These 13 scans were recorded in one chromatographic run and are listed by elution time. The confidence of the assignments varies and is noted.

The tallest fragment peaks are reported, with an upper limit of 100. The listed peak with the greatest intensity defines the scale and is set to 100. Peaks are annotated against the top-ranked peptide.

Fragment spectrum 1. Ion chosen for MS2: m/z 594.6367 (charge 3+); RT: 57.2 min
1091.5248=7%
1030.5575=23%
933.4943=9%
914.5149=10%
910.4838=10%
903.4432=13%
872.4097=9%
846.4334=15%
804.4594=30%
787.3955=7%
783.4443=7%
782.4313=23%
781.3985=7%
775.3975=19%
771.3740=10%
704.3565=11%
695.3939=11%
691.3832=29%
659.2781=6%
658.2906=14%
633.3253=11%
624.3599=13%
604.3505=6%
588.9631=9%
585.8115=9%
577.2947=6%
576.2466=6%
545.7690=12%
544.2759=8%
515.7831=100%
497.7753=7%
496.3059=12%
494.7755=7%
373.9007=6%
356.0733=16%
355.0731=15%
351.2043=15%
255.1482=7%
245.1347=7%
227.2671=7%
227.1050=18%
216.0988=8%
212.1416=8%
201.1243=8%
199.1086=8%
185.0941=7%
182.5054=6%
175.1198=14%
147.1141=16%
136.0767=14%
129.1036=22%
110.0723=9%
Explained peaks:
- 782.4313: y7
- 175.1198: y1
- 658.2906: b5
- 624.3599: y5
- 496.3059: y4
- 695.3939: y6
- 771.3740: b6
- 910.4838: y8
- 110.0723: immonium H
- 872.4097: b7
- 588.9631: precursor-NH3^3
Call: Q[Deamidated]QREDITQSAQHALR (prob. 60%); or QQ[Deamidated]REDITQSAQHALR (prob. 35%)
Too few site-determining ions to place the modification firmly.

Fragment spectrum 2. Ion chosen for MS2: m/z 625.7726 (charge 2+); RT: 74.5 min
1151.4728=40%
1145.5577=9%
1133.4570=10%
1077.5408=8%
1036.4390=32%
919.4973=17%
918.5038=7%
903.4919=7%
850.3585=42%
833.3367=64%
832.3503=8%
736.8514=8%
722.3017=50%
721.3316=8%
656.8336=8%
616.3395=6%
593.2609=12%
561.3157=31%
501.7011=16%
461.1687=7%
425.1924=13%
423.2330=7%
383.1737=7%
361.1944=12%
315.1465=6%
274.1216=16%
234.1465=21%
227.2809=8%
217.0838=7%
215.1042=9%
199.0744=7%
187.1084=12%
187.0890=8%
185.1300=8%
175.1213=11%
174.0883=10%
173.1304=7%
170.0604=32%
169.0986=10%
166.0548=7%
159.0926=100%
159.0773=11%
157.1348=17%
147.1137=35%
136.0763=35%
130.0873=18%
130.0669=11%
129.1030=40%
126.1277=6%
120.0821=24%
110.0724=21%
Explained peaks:
- 159.0926: immonium W
- 833.3367: y7-NH3
- 722.3017: y6
- 850.3585: y7
- 129.1030: y1-H2O
- 1151.4728: y9
- 147.1137: y1
- 1036.4390: y8
- 120.0821: immonium F
- 234.1465: y2
- 130.0873: y1-NH3
- 187.1084: a2
- 593.2609: y5
- 1133.4570: y9-H2O
- 215.1042: b2
- 832.3503: y7-H2O
- 383.1737: b3-H2O
- 315.1465: WQ internal
Call: VDWQEN[Ammonia-loss]DFSK (prob. 70%)

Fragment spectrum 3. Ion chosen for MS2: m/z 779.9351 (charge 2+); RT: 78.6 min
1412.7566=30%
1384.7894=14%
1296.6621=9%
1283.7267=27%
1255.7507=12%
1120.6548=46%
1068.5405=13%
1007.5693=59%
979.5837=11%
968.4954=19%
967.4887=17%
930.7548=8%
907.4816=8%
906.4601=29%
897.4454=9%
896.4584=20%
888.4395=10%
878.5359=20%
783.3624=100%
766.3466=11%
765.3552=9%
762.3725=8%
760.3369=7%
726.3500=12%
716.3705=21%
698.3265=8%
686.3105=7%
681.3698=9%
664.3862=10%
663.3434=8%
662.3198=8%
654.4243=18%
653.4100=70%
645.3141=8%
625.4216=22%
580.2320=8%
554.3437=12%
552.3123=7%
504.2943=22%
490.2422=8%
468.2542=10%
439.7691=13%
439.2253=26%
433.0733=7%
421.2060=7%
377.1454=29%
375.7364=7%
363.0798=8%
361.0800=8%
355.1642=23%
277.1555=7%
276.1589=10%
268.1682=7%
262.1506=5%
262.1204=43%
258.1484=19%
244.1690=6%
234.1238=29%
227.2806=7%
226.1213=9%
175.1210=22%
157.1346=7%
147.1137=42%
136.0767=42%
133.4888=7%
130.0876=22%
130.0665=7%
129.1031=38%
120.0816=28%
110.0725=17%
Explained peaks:
- 653.4100: b5
- 1007.5693: b8
- 1120.6548: b9
- 136.0767: immonium Y
- 147.1137: y1
- 129.1031: y1-H2O
- 1412.7566: b11
- 906.4601: y7
- 1283.7267: b10
- 439.2253: y3
- 355.1642: PQE internal
- 625.4216: a5
- 130.0876: y1-NH3
- 504.2943: b8^2
- 878.5359: b7
- 258.1484: y2-H2O
- 439.7691: b7^2
- 554.3437: b4
- 888.4395: y7-H2O
- 276.1589: y2
- 226.1213: PQ internal
- 663.3434: y5-H2O
- 552.3123: y4
- 277.1555: LY internal
- 421.2060: y3-H2O
- 375.7364: b6^2
Call: [Carbamidomethyl]-RILNVPQELYEK (prob. 50%)

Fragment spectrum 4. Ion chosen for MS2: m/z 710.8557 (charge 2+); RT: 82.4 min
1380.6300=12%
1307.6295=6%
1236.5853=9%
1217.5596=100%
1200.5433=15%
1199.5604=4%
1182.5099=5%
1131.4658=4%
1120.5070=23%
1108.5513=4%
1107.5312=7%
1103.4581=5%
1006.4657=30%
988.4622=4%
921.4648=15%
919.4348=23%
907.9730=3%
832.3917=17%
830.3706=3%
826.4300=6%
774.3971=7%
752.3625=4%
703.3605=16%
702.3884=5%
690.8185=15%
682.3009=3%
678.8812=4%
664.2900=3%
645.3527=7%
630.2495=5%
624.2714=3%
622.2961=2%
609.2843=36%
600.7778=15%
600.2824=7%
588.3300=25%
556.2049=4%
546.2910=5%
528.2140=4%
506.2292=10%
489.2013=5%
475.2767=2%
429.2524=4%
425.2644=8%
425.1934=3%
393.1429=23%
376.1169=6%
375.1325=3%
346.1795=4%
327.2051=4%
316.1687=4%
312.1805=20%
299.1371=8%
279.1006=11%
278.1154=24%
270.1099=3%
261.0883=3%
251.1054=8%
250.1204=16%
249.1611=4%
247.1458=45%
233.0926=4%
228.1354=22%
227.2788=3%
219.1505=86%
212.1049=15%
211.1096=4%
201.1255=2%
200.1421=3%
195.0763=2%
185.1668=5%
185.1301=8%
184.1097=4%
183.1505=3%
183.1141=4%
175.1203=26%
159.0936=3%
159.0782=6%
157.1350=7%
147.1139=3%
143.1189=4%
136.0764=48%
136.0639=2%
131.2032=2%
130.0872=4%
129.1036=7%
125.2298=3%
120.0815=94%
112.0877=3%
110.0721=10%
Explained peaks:
- 120.0815: immonium F
- 175.1203: y1
- 921.4648: y7
- 1236.5853: y9
- 185.1301: b2
- 645.3527: y5
- 1107.5312: y8
- 774.3971: y6
- 157.1350: a2
- 1307.6295: y10
- 546.2910: y4
- 112.0877: immonium R-NH3
Call: IAEE[Carbamidomethyl]FEVELER (prob. 75%)

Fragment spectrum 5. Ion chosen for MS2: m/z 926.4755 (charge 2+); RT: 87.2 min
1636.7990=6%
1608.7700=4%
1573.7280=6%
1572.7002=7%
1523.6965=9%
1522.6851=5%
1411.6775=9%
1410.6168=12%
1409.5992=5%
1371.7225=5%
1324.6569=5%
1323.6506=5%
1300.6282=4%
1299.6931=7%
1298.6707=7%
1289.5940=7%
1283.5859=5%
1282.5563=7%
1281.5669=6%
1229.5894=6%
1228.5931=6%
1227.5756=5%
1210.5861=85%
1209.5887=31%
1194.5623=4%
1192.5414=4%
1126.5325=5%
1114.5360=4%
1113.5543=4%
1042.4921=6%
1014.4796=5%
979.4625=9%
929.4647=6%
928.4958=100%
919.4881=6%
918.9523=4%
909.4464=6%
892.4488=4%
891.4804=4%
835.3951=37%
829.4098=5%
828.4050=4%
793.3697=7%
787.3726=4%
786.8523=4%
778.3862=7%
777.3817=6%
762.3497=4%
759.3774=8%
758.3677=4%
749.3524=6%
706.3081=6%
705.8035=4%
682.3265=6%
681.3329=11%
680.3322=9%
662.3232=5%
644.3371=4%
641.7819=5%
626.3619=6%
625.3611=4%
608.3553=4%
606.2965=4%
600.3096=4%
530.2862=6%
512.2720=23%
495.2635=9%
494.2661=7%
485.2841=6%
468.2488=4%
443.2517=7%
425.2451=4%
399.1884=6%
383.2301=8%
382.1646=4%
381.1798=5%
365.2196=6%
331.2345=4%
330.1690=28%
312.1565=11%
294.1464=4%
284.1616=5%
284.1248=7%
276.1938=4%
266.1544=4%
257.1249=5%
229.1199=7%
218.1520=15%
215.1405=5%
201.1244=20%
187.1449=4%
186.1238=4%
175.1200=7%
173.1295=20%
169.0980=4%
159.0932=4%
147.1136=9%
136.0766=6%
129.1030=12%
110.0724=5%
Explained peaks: no assignments
Call: not identified

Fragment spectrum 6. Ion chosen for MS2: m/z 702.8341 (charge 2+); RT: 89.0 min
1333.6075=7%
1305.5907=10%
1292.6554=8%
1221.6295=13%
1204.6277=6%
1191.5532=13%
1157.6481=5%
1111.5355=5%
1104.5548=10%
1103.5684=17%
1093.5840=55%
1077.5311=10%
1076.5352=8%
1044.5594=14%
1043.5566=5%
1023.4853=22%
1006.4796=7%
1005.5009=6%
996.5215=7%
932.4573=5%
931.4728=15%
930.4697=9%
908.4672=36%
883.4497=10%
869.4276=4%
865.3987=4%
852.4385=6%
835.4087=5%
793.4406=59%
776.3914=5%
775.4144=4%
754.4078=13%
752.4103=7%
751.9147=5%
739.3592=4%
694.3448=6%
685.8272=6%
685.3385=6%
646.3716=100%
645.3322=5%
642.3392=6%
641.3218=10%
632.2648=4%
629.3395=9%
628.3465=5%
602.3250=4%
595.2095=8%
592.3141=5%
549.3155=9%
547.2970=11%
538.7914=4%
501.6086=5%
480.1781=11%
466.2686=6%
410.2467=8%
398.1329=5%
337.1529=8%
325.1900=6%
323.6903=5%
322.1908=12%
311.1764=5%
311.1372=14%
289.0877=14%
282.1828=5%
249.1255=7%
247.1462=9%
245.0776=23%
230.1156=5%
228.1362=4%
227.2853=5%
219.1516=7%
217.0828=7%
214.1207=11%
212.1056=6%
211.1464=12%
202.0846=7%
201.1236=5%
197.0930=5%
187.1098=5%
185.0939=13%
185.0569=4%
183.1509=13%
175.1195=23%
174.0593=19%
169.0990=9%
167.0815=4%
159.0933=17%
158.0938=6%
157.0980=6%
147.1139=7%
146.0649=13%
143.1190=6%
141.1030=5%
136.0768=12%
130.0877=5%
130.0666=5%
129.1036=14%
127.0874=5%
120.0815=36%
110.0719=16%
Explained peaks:
- 646.3716: y5
- 793.4406: y6
- 120.0815: immonium F
- 908.4672: y7
- 175.1195: y1
- 1023.4853: y8
- 311.1372: b3
- 1191.5532: y10
- 322.1908: y2
- 214.1207: b2
- 480.1781: b5-NH3
- 1305.5907: y11
- 549.3155: y4
- 629.3395: y5-NH3
- 595.2095: b6-NH3
- 1076.5352: y9-H2O
- 1006.4796: y8-NH3
- 158.0938: y1-NH3
- 325.1900: PNL internal
- 1005.5009: y8-H2O
- 197.0930: b2-NH3
- 398.1329: NN[Ammonia-loss]AD internal
Call: VNN[Ammonia-loss]ADDFPNLFR (prob. 70%)

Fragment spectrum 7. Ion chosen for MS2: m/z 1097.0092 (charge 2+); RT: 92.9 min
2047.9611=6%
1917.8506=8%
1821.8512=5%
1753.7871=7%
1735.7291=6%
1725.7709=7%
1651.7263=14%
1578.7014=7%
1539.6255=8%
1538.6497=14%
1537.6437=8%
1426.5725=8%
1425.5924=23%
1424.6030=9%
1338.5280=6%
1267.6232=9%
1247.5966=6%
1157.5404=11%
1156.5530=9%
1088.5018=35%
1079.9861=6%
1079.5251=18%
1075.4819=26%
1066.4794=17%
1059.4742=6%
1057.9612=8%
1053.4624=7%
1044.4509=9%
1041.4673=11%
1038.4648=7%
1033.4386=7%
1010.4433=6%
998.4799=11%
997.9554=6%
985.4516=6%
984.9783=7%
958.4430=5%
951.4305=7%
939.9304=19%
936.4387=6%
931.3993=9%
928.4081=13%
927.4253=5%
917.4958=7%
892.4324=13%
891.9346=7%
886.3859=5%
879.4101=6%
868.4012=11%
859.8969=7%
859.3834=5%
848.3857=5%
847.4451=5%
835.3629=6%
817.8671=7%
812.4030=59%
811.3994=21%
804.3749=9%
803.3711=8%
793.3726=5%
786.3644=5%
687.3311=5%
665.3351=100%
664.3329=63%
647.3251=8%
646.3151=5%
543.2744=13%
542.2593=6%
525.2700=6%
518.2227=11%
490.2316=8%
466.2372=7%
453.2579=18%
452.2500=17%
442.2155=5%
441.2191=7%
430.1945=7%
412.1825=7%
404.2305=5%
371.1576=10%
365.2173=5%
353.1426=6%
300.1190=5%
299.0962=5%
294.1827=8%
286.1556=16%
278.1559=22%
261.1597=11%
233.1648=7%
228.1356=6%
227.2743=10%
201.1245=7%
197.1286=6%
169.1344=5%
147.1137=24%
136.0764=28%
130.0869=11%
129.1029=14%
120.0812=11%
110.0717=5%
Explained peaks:
- 1088.5018: precursor-NH3^2
- 136.0764: immonium Y
- 147.1137: y1
- 278.1559: y2
- 129.1029: y1-H2O
- 1651.7263: b16
- 543.2744: b6
- 130.0869: y1-NH3
- 1156.5530: b11
- 1537.6437: y13
- 430.1945: b5
- 201.1245: b2
- 441.2191: y3
- 412.1825: b5-H2O
- 525.2700: b6-H2O
- 542.2593: y4
Call: LSDGGLLLSYDGSSYTTYMK + a sodium ion in place of a proton (+21.982 Da) (site open) (prob. 40%)

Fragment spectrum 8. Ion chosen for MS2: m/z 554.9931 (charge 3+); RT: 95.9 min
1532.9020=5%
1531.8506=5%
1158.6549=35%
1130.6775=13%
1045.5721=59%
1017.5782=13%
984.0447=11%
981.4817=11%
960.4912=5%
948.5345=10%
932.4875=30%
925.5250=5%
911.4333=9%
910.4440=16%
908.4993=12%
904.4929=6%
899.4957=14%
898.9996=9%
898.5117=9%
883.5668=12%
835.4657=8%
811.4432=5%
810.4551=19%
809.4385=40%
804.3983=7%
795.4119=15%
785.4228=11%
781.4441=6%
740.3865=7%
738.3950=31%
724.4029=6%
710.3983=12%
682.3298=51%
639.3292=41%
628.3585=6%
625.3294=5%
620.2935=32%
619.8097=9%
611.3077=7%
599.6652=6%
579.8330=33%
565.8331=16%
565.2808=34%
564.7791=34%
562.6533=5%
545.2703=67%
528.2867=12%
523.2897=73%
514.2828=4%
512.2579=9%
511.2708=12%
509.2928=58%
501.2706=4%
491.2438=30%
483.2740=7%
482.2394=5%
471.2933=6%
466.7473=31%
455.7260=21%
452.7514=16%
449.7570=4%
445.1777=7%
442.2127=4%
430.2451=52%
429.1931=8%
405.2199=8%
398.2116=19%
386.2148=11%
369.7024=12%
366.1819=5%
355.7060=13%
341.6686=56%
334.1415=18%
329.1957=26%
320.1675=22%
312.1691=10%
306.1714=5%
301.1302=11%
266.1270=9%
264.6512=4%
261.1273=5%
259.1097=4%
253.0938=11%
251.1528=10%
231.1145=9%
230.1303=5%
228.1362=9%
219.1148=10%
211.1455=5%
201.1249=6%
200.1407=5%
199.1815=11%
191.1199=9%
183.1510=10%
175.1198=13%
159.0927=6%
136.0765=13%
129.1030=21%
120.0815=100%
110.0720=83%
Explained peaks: no assignments
Call: no peptide assigned

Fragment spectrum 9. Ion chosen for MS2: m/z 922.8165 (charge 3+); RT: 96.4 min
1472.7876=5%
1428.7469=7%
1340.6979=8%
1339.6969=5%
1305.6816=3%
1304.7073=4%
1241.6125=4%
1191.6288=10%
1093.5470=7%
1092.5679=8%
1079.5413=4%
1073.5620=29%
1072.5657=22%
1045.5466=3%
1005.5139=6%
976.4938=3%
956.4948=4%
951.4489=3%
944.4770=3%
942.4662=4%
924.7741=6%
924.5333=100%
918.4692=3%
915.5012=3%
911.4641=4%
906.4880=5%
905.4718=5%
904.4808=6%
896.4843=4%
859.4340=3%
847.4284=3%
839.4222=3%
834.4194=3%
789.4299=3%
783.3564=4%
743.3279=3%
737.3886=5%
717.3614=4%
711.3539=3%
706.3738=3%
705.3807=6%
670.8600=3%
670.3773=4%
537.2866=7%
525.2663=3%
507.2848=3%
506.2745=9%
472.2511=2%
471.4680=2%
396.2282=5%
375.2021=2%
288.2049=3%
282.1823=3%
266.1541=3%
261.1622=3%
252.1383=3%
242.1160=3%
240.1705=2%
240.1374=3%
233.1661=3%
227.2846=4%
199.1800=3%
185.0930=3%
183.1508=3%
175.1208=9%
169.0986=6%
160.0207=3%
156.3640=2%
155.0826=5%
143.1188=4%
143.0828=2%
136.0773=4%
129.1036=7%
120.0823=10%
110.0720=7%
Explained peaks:
- 1073.5620: y10 13C
- 1072.5657: y10
- 120.0823: immonium F
- 506.2745: y4
- 175.1208: y1
- 1340.6979: b13
- 705.3807: y6
- 904.4808: y8
- 1339.6969: y13
- 1241.6125: b12
- 717.3614: b7
- 670.3773: y13^2
- 942.4662: b9
- 242.1160: b3
- 847.4284: y17-H2O^2
- 185.0930: b2
- 282.1823: LPA internal
- 240.1374: PAA internal
Call: SPGSIFQPQLADVSPGLPAAQAQPSFR (prob. 90%)
Calculated monoisotopic mass: 2765.4137 Da
Bonds covered: 12 of 26
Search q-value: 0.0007

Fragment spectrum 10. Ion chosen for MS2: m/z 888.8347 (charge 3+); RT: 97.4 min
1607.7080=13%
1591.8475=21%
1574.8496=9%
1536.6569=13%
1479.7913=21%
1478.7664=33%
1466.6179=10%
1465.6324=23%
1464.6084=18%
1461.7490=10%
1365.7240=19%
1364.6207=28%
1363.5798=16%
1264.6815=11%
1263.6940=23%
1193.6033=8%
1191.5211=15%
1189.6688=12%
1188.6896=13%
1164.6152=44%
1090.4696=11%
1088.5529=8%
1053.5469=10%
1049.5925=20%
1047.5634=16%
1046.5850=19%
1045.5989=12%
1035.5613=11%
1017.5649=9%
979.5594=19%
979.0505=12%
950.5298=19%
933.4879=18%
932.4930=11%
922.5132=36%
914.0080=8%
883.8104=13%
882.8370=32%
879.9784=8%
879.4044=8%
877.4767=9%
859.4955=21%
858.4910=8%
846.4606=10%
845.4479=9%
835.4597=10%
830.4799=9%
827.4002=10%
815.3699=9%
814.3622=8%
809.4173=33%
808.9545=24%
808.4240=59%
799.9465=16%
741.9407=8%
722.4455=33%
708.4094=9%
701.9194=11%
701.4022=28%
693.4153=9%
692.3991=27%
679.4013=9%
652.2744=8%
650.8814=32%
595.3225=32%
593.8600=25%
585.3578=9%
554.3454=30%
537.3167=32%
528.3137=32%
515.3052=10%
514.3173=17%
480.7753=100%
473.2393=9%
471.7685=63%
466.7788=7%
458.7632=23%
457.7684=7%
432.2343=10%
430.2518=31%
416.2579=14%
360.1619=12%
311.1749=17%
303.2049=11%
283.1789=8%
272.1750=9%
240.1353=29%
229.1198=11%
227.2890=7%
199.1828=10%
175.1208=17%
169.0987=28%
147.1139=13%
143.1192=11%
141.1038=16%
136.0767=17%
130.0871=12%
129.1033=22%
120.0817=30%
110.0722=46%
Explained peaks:
- 480.7753: b9^2
- 471.7685: b9-H2O^2
- 110.0722: immonium H
- 1164.6152: y10
- 922.5132: b17^2
- 1478.7664: y13
- 537.3167: b10^2
- 650.8814: b12^2
- 882.8370: precursor-H2O^3
- 528.3137: b10-H2O^2
- 430.2518: b8^2
- 554.3454: b5
- 701.4022: b13^2
- 169.0987: PA internal
- 692.3991: b13-H2O^2
- 593.8600: b11^2
- 1263.6940: y11
- 129.1033: y1-H2O
- 859.4955: b8
- 1049.5925: y9
- 979.5594: b18^2 13C
- 950.5298: y8
- 933.4879: y8-NH3
- 136.0767: immonium Y
- 1047.5634: y19-NH3^2
- 799.9465: b15-NH3^2
- 141.1038: PA-CO internal
- 147.1139: y1
- 979.0505: b18^2
- 130.0871: y1-NH3
- 229.1198: VE internal
- 303.2049: y3
- 1461.7490: y13-NH3
- 1574.8496: y14-NH3
- 914.0080: b17-NH3^2
- 741.9407: b14-H2O^2
Call: RGQVLPAHTLLNTVDVELIYEGVK (prob. 99%)
Calculated monoisotopic mass: 2663.4647 Da
Bonds covered: 14 of 23
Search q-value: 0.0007

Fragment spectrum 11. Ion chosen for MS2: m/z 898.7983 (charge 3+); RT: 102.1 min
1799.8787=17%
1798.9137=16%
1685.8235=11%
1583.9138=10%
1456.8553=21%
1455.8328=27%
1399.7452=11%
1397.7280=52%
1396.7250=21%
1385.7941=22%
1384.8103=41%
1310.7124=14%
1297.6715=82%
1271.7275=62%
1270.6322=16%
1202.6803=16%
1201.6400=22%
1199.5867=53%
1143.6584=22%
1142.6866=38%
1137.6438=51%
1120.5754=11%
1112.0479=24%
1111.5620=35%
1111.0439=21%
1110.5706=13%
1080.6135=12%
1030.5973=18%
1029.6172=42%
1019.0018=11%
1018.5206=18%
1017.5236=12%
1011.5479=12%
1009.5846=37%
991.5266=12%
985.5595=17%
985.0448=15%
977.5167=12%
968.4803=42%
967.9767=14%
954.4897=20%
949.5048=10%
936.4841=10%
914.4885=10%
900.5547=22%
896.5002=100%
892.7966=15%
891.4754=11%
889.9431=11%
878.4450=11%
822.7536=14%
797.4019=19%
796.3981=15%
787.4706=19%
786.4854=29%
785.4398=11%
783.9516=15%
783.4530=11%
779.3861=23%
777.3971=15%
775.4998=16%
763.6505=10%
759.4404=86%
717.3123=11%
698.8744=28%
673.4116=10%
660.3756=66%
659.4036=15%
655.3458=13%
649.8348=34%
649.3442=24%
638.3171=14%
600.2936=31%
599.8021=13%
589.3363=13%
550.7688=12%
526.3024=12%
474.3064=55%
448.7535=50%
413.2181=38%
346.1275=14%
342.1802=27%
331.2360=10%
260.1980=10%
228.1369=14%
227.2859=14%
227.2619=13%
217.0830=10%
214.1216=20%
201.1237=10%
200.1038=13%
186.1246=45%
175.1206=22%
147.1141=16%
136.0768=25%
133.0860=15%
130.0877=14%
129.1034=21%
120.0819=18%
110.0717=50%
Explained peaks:
- 896.5002: y8
- 759.4404: y7
- 1297.6715: y12
- 660.3756: y6
- 474.3064: y4
- 1199.5867: b11
- 1397.7280: b13
- 1137.6438: y11
- 448.7535: y8^2
- 110.0717: immonium H
- 968.4803: b18^2
- 1009.5846: y9
- 649.8348: b12^2
- 600.2936: b11^2
- 698.8744: y13^2
- 649.3442: y12^2
- 779.3861: b14^2
- 175.1206: y1
- 1396.7250: y13
- 1111.0439: b21^2
- 1798.9137: b17
- 892.7966: precursor-H2O^3
- 589.3363: y5
- 1080.6135: y10
- 1685.8235: b16
- 949.5048: y18^2
- 201.1237: a2
- 217.0830: DT internal
Call: VQ[Deamidated]AERPDTMLGVVC[Carbamidomethyl]GALHVADVSLR (prob. 70%)

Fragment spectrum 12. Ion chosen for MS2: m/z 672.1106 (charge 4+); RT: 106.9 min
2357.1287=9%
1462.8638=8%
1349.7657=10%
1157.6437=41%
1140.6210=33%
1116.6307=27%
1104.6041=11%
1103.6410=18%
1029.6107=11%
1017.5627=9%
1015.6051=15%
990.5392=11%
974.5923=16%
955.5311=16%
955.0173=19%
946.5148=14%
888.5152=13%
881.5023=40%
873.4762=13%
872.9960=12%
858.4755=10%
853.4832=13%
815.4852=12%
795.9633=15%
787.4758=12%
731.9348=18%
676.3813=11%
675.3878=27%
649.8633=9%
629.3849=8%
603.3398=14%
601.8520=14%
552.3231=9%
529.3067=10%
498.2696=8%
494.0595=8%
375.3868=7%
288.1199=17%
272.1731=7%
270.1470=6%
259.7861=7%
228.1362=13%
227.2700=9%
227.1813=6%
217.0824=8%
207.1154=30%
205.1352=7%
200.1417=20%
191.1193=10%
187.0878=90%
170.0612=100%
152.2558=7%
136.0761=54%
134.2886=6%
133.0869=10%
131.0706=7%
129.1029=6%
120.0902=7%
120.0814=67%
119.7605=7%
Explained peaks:
- 120.0814: immonium F
- 136.0761: immonium Y
- 881.5023: y15^2
- 207.1154: a2
- 675.3878: y10^2
- 955.0173: y16^2
- 1103.6410: y8
- 731.9348: y11^2
- 288.1199: SEA internal
- 974.5923: y7
- 795.9633: y13^2
- 601.8520: y9^2
- 946.5148: y16-NH3^2
- 872.9960: y15-NH3^2
- 990.5392: y17^2
- 1349.7657: y10
- 529.3067: y4
- 1017.5627: y18-NH3^2
- 552.3231: y8^2
- 1462.8638: y11
- 272.1731: y2
Call: AYSEALAAFGNGALFVEK[Carbamidomethyl]FIEKPR (prob. 25%); or AYSEALAAFGNGALFVEKFIE[Carbamidomethyl]KPR (prob. 5%)
Too few site-determining ions to place the modification firmly.

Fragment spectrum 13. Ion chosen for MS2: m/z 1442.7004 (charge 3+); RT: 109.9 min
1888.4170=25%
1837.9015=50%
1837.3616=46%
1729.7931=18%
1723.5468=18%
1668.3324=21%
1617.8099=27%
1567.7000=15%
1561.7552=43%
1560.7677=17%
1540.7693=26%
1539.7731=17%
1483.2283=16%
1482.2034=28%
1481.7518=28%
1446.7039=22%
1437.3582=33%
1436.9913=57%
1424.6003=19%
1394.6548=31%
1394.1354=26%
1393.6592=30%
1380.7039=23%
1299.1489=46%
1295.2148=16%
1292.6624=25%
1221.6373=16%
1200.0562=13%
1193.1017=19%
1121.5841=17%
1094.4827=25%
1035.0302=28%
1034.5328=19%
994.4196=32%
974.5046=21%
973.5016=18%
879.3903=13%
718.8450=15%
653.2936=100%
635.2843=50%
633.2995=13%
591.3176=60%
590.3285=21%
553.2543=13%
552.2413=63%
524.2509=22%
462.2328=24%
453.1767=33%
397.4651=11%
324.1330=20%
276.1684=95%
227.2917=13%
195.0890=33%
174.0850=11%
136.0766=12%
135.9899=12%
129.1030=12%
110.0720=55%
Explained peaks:
- 653.2936: b6
- 276.1684: y2
- 552.2413: b5
- 591.3176: y5
- 1436.9913: precursor-NH3^3
- 110.0720: immonium H
- 635.2843: b6-H2O
- 1837.3616: y33^2
- 1299.1489: y23^2
- 195.0890: b2
- 453.1767: b4
- 994.4196: b9
- 1393.6592: b25^2
- 1035.0302: y18^2 13C
- 1540.7693: y14
- 1094.4827: b20^2
- 1292.6624: y12
- 1380.7039: y24^2
- 524.2509: a5
- 974.5046: y9 13C
- 324.1330: b3
- 1034.5328: y18^2
- 1193.1017: y21^2
- 973.5016: y9
- 1729.7931: b16
- 1560.7677: y28^2
- 1221.6373: y11
- 879.3903: b8
- 136.0766: immonium Y
Call: HGEEVTPEDVLSAAMYPDVFAHFKDFTATFGPLDSLN[Deamidated]TR (prob. 85%)
Calculated monoisotopic mass: 4325.0263 Da
Bonds covered: 19 of 38
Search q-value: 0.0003

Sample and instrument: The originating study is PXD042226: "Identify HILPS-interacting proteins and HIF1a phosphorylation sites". Species sampled: Homo sapiens. Recorded for this sample: material: RNA pull-down eluate; treatment: bait: biotinylated sense HILPS RNA. Proteins were proteolysed with trypsin. MS instrument: Q Exactive | fragmentation: HCD.